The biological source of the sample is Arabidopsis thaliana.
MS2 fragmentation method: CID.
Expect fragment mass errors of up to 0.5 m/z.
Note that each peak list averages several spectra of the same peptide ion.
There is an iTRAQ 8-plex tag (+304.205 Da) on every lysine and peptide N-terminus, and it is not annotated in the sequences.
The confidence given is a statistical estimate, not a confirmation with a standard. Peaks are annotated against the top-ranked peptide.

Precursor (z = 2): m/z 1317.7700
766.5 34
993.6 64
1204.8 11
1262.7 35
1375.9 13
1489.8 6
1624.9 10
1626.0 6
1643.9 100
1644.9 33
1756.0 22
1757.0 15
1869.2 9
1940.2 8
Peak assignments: 766.5 b(4)+, 1624.9 y(14)-H2O+, 1756.0 y(15)+, 1757.0 y(15)+ isotope, 1869.2 y(16)+, 1940.2 y(17)+
Hits:
  YNIALLPGDGIGPEVISVAK - tentative